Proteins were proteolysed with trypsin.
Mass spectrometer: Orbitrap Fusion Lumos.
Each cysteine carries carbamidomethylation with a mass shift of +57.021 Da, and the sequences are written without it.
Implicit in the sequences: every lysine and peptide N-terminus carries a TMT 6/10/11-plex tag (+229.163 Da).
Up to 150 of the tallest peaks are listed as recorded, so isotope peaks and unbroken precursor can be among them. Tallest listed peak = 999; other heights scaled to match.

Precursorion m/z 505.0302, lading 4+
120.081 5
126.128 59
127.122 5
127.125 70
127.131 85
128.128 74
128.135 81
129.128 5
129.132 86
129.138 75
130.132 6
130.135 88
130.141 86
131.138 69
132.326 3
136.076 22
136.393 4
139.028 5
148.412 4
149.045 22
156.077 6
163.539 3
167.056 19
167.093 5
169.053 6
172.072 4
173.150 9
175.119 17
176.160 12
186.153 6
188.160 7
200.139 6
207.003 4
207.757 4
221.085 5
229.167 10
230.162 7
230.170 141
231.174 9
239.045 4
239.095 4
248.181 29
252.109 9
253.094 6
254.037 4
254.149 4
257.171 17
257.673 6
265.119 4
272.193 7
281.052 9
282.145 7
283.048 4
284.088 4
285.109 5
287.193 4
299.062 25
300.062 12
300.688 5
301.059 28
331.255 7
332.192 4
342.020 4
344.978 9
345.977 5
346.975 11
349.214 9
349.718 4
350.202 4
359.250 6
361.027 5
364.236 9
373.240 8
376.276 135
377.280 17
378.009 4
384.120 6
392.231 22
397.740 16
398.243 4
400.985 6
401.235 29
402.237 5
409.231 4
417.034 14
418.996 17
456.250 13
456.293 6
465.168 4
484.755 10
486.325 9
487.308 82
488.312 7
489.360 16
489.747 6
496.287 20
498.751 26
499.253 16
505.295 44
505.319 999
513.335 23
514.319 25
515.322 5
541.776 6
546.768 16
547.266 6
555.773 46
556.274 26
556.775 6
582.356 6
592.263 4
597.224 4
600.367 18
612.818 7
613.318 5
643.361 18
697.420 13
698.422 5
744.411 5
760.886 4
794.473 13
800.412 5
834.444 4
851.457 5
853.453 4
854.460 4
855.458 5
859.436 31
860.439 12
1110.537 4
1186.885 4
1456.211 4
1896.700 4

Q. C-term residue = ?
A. Residue: lysine (K).

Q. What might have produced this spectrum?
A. GNIETN[Deamidated]HNLPPSHK - confident

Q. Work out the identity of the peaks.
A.
| m/z | ion |
|---|---|
| 376.276 | y1 |
| 513.335 | y2 |
| 257.171 | y2++ |
| 600.367 | y3 |
| 300.688 | y3++ |
| 697.420 | y4 |
| 349.214 | y4++ |
| 794.473 | y5 |
| 397.740 | y5++ |
| 287.193 | b1 |
| 401.235 | b2 |
| 514.319 | b3 |
| 643.361 | b4 |
| 744.411 | b5 |
| 859.436 | b6 |
| 498.751 | b7++ |
| 1110.537 | b8 |
| 555.773 | b8++ |
| 359.250 | y1-NH3 |
| 582.356 | y3-H2O |
| 489.747 | b7-H2O++ |
| 546.768 | b8-H2O++ |
| 373.240 | a2 |
| 486.325 | a3 |
| 282.145 | internal PPS |
| 230.170 | cleaved tag |
| 126.128 | reporter ion |
| 127.122 | reporter ion |
| 127.125 | reporter ion |
| 127.131 | reporter ion |
| 128.128 | reporter ion |
| 128.135 | reporter ion |
| 129.128 | reporter ion |
| 129.132 | reporter ion |
| 129.138 | reporter ion |
| 130.132 | reporter ion |
| 130.135 | reporter ion |
| 130.141 | reporter ion |
| 131.138 | reporter ion |
| 231.174 | cleaved tag 13C |
| 257.673 | y2++ 13C |
| 349.718 | y4++ 13C |
| 377.280 | y1 13C |
| 398.243 | y5++ 13C |
| 402.237 | b2 13C |
| 499.253 | b7++ 13C |
| 515.322 | b3 13C |
| 547.266 | b8-H2O++ 13C |
| 556.274 | b8++ 13C |
| 556.775 | b8++ 13C2 |
| 698.422 | y4 13C |
| 860.439 | b6 13C |

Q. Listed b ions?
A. b1, b2, b3, b4, b5, b6, b7 and b8.